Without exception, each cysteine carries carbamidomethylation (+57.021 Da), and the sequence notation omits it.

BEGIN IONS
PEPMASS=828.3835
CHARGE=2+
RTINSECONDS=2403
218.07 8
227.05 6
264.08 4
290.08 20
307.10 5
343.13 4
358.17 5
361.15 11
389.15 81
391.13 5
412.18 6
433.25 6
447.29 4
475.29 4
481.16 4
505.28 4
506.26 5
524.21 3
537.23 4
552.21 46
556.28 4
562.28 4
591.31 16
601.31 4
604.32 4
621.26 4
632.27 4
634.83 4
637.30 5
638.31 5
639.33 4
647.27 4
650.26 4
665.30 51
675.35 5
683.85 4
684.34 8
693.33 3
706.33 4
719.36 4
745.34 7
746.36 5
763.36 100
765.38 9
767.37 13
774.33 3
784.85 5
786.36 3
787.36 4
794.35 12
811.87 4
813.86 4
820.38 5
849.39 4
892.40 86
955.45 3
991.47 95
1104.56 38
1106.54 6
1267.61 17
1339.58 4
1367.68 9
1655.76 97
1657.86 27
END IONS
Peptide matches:
* CEVYLVEGDSAGGTAK (99%)
PTMs: only the fixed ones
Calculated monoisotopic mass: 1654.7509 Da
Error: +1.0 ppm
Explained intensity: 75%
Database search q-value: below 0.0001
Protein match: DNA gyrase subunit B (gyrB, A0A1M7C1Y7)
Position in protein: 428-443
Species: Flavobacterium johnsoniae
Stretches of unproven order: C1-E2, S10-A11, G12-K16
Explained peaks: 433.25 -> y5 | 591.31 -> y7 | 706.33 -> y8 | 763.36 -> y9 | 892.40 -> y10 | 991.47 -> y11 | 1104.56 -> y12 | 1267.61 -> y13 | 683.85 -> y14++ | 290.08 -> b2 | 389.15 -> b3 | 552.21 -> b4 | 665.30 -> b5 | 745.34 -> y9-H2O | 675.35 -> y14-NH3++ | 647.27 -> b5-H2O | 746.36 -> b6-H2O | 361.15 -> a3 | 524.21 -> a4 | 637.30 -> a5 | 1655.76 -> p | 475.29 -> int(VYLV)

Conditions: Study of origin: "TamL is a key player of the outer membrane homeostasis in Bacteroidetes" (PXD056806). The sample was prepared from Flavobacterium johnsoniae. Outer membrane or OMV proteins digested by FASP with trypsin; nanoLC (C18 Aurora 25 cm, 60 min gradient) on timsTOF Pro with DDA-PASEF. Recorded for this sample: medium: CYE medium. The digestion used trypsin. Acquired on timsTOF Pro.